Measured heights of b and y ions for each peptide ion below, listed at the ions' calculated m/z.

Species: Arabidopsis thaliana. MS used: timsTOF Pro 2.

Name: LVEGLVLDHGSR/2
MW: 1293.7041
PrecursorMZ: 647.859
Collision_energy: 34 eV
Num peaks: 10
399.224 13 b4+
456.231 44 y4+
512.308 27 b5+
571.258 34 y5+
611.376 46 b6+
684.342 100 y6+
783.411 39 y7+
896.495 56 y8+
953.516 45 y9+
1082.559 22 y10+

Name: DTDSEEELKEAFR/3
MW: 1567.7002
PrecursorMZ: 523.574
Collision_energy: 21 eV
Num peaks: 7
217.082 53 b2+
522.267 82 y4+
575.791 56 y9++
619.307 82 y10++
650.362 66 y5+
676.820 100 y11++
763.446 41 y6+

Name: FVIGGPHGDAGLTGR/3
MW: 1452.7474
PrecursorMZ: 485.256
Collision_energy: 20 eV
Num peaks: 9
417.250 76 b4+
547.771 100 y12++
574.331 54 y6+
604.313 75 y13++
653.847 73 y14++
689.358 58 y7+
746.379 68 y8+
980.491 40 y10+
1008.490 19 b11+

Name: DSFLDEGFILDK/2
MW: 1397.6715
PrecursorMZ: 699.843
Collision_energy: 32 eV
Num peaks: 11
262.140 93 y2+
350.135 100 b3+
488.308 80 y4+
578.246 43 b5+
692.398 34 y6+
707.288 62 b6+
821.440 48 y7+
936.467 64 y8+
1024.462 31 b9+
1049.551 76 y9+
1196.620 66 y10+

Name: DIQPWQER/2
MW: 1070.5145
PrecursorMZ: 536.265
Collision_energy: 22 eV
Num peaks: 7
304.162 43 y2+
357.177 65 b3+
432.220 16 y3+
618.299 35 y4+
715.352 100 y5+
843.411 44 y6+
897.410 5 b7+

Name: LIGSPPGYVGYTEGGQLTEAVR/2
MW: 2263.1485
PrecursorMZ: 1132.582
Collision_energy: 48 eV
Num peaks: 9
468.282 100 b5+
575.315 59 y5+
688.399 94 y6+
785.419 80 b8+
884.488 62 b9+
930.500 46 y9+
1104.572 82 b11+
1380.675 67 y13+
1479.744 65 y14+